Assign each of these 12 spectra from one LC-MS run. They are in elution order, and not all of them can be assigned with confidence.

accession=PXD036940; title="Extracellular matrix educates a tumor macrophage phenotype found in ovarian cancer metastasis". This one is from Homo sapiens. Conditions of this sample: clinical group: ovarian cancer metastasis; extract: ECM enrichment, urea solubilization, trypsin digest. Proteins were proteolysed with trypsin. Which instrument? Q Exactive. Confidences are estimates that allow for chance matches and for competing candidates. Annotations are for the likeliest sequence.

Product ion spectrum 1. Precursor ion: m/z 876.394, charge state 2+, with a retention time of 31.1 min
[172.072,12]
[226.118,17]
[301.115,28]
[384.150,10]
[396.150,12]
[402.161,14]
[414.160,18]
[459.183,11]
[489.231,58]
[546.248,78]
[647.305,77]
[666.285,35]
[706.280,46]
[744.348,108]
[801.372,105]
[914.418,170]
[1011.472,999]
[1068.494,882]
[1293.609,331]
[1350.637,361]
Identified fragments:
489.23 y5
546.25 y6
647.31 y7
744.35 y8
801.37 y9
914.42 y10
1011.47 y11
1068.49 y12
1293.61 y14
1350.64 y15
172.07 b2
301.12 b3
402.16 b4
459.18 b5
384.15 b4-H2O
666.29 b7-H2O
226.12 internal PQ
Sequence: NGETGPQGPP(+15.99)GPTGP(+15.99)GGDK
Reliability: more likely than not
Alternative assignments: n/a
Precursor neutral mass: 1750.773 Da

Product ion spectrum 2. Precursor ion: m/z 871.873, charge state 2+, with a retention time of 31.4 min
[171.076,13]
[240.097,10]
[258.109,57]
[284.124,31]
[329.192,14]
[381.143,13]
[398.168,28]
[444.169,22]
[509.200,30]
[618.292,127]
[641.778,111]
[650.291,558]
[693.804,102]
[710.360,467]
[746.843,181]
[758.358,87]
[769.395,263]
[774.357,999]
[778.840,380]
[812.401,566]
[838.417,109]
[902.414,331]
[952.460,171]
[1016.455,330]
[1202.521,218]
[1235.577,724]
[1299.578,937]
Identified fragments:
329.19 y3
774.36 y7
902.41 y9
1016.46 y10
1202.52 y12
1299.58 y13
650.29 y13 2+
693.80 y14 2+
778.84 y16 2+
444.17 b5
710.36 y7-CH4SO
838.42 y9-CH4SO
952.46 y10-CH4SO
1235.58 y13-CH4SO
618.29 y13-CH4SO 2+
641.78 y13-NH3 2+
746.84 y16-CH4SO 2+
171.08 internal P(+15.99)G
240.10 internal P(+15.99)GS-H2O
258.11 internal P(+15.99)GS
284.12 internal PGE
398.17 internal PGEN
Sequence: GEP(+15.99)GSPGENGAP(+15.99)GQM(+15.99)GPR
Reliability: less likely
Alternative assignments: n/a
Precursor neutral mass: 1741.731 Da

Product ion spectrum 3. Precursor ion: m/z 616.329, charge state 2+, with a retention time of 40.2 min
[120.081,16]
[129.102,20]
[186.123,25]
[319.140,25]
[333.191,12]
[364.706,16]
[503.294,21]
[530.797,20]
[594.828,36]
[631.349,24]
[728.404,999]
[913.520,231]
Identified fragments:
503.29 y5
631.35 y6
728.40 y7
364.71 y7 2+
913.52 y9
530.80 y10 2+
319.14 b3
186.12 internal GK
333.19 internal FGK
120.08 F immonium
Sequence: (+43.01)-GAFGKPQGTVAR
Reliability: less likely
Alternative assignments: n/a
Precursor neutral mass: 1230.643 Da

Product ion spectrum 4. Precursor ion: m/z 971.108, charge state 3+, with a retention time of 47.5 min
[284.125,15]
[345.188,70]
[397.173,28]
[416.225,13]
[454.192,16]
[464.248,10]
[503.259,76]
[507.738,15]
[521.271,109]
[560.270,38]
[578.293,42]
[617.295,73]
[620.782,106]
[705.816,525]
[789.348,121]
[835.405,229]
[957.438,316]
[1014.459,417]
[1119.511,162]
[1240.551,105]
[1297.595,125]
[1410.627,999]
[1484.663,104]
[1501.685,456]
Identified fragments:
345.19 y3
503.26 y5
789.35 y8
957.44 y10
1014.46 y11
507.74 y11 2+
1240.55 y13
620.78 y13 2+
1410.63 y15
705.82 y15 2+
521.27 b6
578.29 b7
1119.51 b13
1501.69 b17
1484.66 b17-NH3
284.13 internal GP(+15.99)P(+15.99)
397.17 internal EP(+15.99)GP
454.19 internal P(+15.99)GPEG
464.25 internal PP(+15.99)GPV
Sequence: GPP(+15.99)GPVGP(+15.99)P(+15.99)GSNGPVGEP(+15.99)GPEGPAGNDGTP(+15.99)GR
Reliability: less likely
Alternative assignments: n/a
Precursor neutral mass: 2910.302 Da

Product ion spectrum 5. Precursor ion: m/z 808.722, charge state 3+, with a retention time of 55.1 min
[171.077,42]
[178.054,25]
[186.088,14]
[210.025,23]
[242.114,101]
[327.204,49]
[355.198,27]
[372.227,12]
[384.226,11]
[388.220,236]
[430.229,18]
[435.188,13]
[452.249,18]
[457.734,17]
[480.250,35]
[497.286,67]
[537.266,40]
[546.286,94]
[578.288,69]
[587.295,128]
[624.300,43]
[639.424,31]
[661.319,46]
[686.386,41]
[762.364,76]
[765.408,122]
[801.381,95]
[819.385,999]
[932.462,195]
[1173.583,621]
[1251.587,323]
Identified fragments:
388.22 y4
546.29 y6
661.32 y7
762.36 y8
819.39 y9
932.46 y10
1173.58 y13
587.30 y13 2+
1251.59 b14
801.38 y9-H2O
457.73 y10-H2O 2+
578.29 y13-H2O 2+
171.08 internal P(+15.99)G
242.11 internal P(+15.99)GA
355.20 internal LP(+15.99)GA
537.27 internal PP(+15.99)GP(+15.99)VG
Sequence: GETGPP(+15.99)GP(+15.99)VGSP(+15.99)GLP(+15.99)GAIGTDGTP(+15.99)GAK
Reliability: less likely
Alternative assignments: GETGP(+15.99)P(+15.99)GPVGSP(+15.99)GLP(+15.99)GAIGTDGTP(+15.99)GAK, less likely
Precursor neutral mass: 2423.144 Da

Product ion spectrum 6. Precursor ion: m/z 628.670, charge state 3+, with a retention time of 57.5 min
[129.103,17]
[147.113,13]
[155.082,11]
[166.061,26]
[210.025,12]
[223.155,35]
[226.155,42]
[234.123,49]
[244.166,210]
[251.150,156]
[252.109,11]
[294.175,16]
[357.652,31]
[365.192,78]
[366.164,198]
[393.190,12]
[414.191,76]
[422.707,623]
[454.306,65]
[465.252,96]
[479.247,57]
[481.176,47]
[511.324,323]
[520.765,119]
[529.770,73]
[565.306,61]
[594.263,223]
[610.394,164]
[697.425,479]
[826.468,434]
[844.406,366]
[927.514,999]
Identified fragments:
147.11 y1
244.17 y2
454.31 y4
511.32 y5
610.39 y6
697.43 y7
826.47 y8
927.51 y9
251.15 b2
365.19 b6 2+
844.41 b7
422.71 b7 2+
479.25 b8 2+
529.77 b9 2+
129.10 y1-H2O
226.16 y2-H2O
414.19 b7-NH3 2+
520.77 b9-H2O 2+
223.16 a2
155.08 internal GP
252.11 internal NH
481.18 internal NHNN(+0.98)
Sequence: LHINHNN(+0.98)LTESVGPLPK
Reliability: more likely than not
Alternative assignments: LHIN(+0.98)HNNLTESVGPLPK, less likely; LHINHN(+0.98)NLTESVGPLPK, less likely
Protein: Lumican (LUM, P51884); Species: Homo sapiens; Precursor neutral mass: 1882.988 Da

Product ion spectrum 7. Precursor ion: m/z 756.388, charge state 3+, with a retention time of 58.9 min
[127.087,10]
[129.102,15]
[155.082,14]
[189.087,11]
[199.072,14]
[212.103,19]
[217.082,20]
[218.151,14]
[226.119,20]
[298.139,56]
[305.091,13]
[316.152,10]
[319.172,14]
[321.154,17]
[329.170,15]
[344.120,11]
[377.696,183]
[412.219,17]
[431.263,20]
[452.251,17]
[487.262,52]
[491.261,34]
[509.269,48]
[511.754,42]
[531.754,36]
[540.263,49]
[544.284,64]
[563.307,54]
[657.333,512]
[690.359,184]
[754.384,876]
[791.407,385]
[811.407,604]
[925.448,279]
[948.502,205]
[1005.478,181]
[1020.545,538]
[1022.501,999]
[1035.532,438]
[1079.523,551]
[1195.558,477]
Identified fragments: no ion series assigned
Sequence: unidentified
Precursor neutral mass: 2266.142 Da

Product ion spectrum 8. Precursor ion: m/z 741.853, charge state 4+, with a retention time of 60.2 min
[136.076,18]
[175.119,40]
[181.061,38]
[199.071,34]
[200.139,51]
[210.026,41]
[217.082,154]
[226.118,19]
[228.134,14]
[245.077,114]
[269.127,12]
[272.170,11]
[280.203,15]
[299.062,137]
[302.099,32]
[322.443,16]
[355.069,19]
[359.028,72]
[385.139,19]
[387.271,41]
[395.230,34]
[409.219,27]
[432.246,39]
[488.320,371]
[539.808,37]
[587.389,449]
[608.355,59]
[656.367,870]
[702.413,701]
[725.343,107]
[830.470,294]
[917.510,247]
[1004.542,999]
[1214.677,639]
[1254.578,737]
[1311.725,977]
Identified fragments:
175.12 y1
387.27 y3
488.32 y4
587.39 y5
702.41 y6
830.47 y7
917.51 y8
1004.54 y9
1214.68 y11
1311.73 y12
656.37 y12 2+
245.08 b2
302.10 b3
385.14 b4-H2O
217.08 a2
395.23 internal SPPI
136.08 Y immonium
Sequence: DEGTYTC(+57.02)ALHHSGHSPPISSQN(+0.98)VTVLR
Reliability: highly likely
Alternative assignments: n/a
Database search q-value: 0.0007; Protein: Thy-1 membrane glycoprotein (THY1, P04216); Species: Homo sapiens; Precursor neutral mass: 2963.383 Da

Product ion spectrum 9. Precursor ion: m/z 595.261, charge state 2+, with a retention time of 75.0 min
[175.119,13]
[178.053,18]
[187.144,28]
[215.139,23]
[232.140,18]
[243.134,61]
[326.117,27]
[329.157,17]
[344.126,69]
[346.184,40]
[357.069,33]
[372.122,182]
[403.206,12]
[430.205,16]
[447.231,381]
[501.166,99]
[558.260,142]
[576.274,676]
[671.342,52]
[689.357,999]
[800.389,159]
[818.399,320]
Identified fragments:
175.12 y1
232.14 y2
346.18 y3
447.23 y4
576.27 y5
689.36 y6
818.40 y7
372.12 b3
501.17 b4
329.16 y3-NH3
430.21 y4-NH3
558.26 y5-H2O
671.34 y6-H2O
800.39 y7-H2O
344.13 a3
215.14 internal LE-CO
243.13 internal LE
Sequence: C(+39.99)DLELETNGR
Reliability: more likely than not
Alternative assignments: n/a
Precursor neutral mass: 1188.507 Da

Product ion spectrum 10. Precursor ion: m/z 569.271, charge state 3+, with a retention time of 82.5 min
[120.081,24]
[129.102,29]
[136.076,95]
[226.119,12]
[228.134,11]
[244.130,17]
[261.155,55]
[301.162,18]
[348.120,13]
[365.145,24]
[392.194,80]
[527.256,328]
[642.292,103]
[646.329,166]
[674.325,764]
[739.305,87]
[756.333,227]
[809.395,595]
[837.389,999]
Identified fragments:
261.16 y2
392.19 y3
642.29 y5
756.33 y6
301.16 b2
527.26 b4
674.33 b5
837.39 b6
129.10 y1-H2O
244.13 y2-NH3
739.31 y6-NH3
646.33 a5
809.40 a6
228.13 internal LN
365.15 internal NSY
120.08 F immonium
136.08 Y immonium
Sequence: (+43.01)-TRPEFYLNSYMNK
Reliability: highly likely
Alternative assignments: n/a
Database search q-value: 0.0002; Protein: Collagen alpha-3(VI) chain (COL6A3, P12111); Species: Homo sapiens; Precursor neutral mass: 1704.791 Da

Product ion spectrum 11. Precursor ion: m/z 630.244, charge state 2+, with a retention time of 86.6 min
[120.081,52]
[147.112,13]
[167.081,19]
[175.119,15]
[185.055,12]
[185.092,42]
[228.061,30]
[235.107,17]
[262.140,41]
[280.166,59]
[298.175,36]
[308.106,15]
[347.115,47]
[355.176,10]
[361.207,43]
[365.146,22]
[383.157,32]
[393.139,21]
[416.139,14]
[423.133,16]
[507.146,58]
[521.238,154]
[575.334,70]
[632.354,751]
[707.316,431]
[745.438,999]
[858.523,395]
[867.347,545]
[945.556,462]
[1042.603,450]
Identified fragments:
147.11 y1
262.14 y2
361.21 y3
521.24 y4
707.32 y5
867.35 y6
393.14 b3
228.06 b2-H2O
365.15 a3
423.13 internal DFC(+57.02)
507.15 internal C(+57.02)WC(+57.02)
120.08 F immonium
Sequence: (+43.01)-SDFC(+57.02)WC(+57.02)VDK
Reliability: highly likely
Alternative assignments: n/a
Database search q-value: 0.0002; Protein: Nidogen-2 (NID2, Q14112); Species: Homo sapiens; Precursor neutral mass: 1258.473 Da

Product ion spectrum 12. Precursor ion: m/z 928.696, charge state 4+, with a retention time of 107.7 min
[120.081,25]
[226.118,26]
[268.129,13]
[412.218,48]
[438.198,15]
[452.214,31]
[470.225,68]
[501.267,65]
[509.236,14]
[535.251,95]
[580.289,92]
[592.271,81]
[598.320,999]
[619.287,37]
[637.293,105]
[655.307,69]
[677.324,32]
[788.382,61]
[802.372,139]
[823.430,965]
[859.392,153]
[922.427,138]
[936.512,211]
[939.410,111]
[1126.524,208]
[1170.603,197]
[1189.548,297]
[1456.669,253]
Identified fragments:
501.27 y4
598.32 y5
823.43 y7
412.22 y7 2+
936.51 y8
655.31 b8
922.43 b11
1189.55 b14
1456.67 b17
637.29 b8-H2O
226.12 internal PQ
268.13 internal GPP(+15.99)
438.20 internal P(+15.99)GP(+15.99)PG
452.21 internal PPQE
535.25 internal PP(+15.99)GP(+15.99)PG
677.32 internal PQPPQE
120.08 F immonium
Sequence: TGDAGPVGPP(+15.99)GP(+15.99)PGP(+15.99)PGP(+15.99)PGPPSAGFDFSFLPQPPQEK
Reliability: less likely
Alternative assignments: TGDAGPVGP(+15.99)PGPP(+15.99)GP(+15.99)PGP(+15.99)PGPPSAGFDFSFLPQPPQEK, less likely; TGDAGPVGP(+15.99)PGP(+15.99)PGPP(+15.99)GP(+15.99)PGPPSAGFDFSFLPQPPQEK, less likely; TGDAGPVGP(+15.99)PGP(+15.99)PGP(+15.99)PGPP(+15.99)GPPSAGFDFSFLPQPPQEK, less likely
Precursor neutral mass: 3710.755 Da